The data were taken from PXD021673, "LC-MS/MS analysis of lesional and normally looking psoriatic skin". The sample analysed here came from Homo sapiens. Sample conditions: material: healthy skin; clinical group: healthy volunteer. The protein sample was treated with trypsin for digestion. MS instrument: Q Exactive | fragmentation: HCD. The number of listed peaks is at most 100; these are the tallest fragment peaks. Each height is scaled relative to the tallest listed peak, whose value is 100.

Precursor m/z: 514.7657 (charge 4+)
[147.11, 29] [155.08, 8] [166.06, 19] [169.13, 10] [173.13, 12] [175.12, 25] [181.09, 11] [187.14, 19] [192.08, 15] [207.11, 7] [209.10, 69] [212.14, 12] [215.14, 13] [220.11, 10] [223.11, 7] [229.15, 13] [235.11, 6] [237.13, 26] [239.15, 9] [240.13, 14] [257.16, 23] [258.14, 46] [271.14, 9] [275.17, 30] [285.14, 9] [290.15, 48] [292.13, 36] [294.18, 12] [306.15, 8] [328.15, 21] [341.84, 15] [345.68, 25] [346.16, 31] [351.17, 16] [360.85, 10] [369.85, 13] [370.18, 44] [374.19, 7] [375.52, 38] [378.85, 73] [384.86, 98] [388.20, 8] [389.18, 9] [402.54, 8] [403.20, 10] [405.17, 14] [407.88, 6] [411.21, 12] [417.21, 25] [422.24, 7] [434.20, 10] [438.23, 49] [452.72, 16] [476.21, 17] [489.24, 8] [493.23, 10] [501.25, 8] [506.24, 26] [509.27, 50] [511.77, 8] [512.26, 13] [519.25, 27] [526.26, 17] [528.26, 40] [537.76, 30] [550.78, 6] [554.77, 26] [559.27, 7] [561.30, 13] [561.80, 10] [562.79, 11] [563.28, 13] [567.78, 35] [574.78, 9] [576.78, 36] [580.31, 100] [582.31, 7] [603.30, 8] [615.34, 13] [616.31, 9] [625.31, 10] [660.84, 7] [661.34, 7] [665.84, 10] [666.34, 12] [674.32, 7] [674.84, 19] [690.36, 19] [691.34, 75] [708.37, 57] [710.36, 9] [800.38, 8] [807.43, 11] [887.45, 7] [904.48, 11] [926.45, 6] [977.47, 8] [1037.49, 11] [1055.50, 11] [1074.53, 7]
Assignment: AHHFGKEFTPPVQAAYQK, confident, 99%
Mods: none; Chemical formula: C96H138N26O25; Bond coverage: 12 of 17; Taxon: Homo sapiens; Neutral mass: 2055.034 Da; Termini: one end was not made by the enzyme
Peak labels: 147.11 [y1]; 207.11 [int(AY-CO)]; 209.10 [b2]; 235.11 [int(AY)]; 257.16 [y2-H2O]; 258.14 [y2-NH3]; 271.14 [int(QAA)]; 275.17 [y2]; 285.14 [int(HF)]; 292.13 [int(YQ)]; 294.18 [int(PPV)]; 306.15 [int(AAY)]; 328.15 [b3-H2O]; 346.16 [b3]; 384.86 [b10^3+]; 422.24 [int(PPVQ)]; 434.20 [int(QAAY)]; 438.23 [y3]; 493.23 [b4]; 509.27 [y4]; 519.25 [b9-H2O^2+]; 528.26 [b9^2+]; 563.28 [y5-NH3]; 567.78 [b10-H2O^2+]; 576.78 [b10^2+]; 580.31 [y5]; 625.31 [b11^2+]; 665.84 [b12-H2O^2+]; 666.34 [b12-H2O^2+ 13C]; 674.84 [b12^2+]; 691.34 [y6-NH3]; 708.37 [y6]; 807.43 [y7]; 887.45 [y8-NH3]; 904.48 [y8]; 1037.49 [b9-H2O]; 1055.50 [b9]